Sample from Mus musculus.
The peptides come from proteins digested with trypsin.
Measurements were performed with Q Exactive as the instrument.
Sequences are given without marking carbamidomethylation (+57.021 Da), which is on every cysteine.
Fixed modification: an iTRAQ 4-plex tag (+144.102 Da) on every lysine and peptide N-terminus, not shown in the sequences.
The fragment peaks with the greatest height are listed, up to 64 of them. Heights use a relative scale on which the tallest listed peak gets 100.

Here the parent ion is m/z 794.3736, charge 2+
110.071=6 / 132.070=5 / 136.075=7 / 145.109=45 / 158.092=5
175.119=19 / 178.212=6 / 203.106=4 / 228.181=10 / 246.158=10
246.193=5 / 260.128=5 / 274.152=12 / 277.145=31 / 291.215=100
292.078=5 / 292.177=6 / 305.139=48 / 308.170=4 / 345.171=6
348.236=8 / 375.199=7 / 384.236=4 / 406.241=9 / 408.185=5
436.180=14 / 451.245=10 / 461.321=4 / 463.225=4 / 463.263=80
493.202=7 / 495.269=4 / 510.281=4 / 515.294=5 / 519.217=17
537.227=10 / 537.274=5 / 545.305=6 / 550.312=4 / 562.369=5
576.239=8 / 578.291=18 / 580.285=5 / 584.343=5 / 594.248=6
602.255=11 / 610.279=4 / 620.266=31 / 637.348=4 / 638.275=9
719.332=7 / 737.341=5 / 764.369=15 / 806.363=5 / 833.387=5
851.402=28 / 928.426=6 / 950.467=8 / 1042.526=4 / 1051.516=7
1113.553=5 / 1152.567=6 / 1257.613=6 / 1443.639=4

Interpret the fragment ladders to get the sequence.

Precursor m/z = 794.3736, charge = 2+, neutral mass = 1586.733 Da.

Reading the y ions from the C-terminus, with water plus a proton (19.018) as the start:
y1 291.215: +272.197 = K(+144.10)
y2 406.241: +115.026 = D
y3 463.263: +57.022 = G
y4 578.291: +115.028 = D
y5 764.369: +186.078 = W
y6 851.402: +87.033 = S
y7 950.467: +99.065 = V
y8 1051.516: +101.049 = T
y9 1152.567: +101.051 = T
Remaining mass between the last y ion and MH+: 435.17 = a gap that could be C(+57.02) + M, after taking off the terminal +144.10

Series: b; read from: N-terminus; start: a proton (1.007):
b1 305.139: +304.132 = C(+57.02) with the terminal +144.10
b2 436.180: +131.041 = M
b3 537.227: +101.047 = T
b4 638.275: +101.048 = T
b5 737.341: +99.066 = V

The peptide assignment is CMTTVSWDGDK, for which the calculated mass is 1586.731 Da.

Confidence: very high
Peak assignments:
291.22: y1
463.26: y3
305.14: b1
145.11: cleaved tag
620.27: b4-H2O
277.15: a1
851.40: y6
578.29: y4
519.22: b3-H2O
764.37: y5
436.18: b2
537.23: b3
406.24: y2
638.28: b4
950.47: y7
719.33: b5-H2O
1051.52: y8
1152.57: y9
408.19: a2
833.39: y6-H2O
737.34: b5
806.36: b6-H2O
610.28: a4